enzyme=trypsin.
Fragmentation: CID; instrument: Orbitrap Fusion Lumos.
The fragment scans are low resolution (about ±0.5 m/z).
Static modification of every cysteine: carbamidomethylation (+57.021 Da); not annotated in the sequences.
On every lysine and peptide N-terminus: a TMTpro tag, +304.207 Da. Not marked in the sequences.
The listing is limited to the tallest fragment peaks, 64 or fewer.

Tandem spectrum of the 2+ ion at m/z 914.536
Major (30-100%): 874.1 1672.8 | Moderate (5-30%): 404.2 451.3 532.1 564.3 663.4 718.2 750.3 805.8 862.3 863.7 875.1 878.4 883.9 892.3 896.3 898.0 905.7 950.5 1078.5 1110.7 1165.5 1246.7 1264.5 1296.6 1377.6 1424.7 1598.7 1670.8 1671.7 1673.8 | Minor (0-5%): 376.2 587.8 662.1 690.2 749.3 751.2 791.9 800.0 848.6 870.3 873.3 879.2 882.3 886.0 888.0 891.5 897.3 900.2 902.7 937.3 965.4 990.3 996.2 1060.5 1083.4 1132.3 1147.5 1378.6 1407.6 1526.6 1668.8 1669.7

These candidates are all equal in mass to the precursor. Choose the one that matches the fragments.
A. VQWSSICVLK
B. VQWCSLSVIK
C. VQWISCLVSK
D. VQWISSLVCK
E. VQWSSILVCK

Answer B: VQWCSLSVIK. Ion matches (b and y): 14 for A, 18 for B, 10 for C, 8 for D and 10 for E.

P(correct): 99%
Labelled peaks: b9 at 1377.6, y1 at 451.3, y2 at 564.3, parent-H2O++ at 905.7, y9 at 1424.7, y4 at 750.3, b6 at 1078.5, b1 at 404.2, y7 at 1110.7, y8 at 1296.6, b8 at 1264.5, b7 at 1165.5, b2 at 532.1, b4 at 878.4, y6 at 950.5, y3 at 663.4, b3 at 718.2, b6-H2O at 1060.5, b5 at 965.4, b9 13C at 1378.6, b7-H2O at 1147.5, y4 13C at 751.2, y9-NH3 at 1407.6, b4 13C at 879.2, a1 at 376.2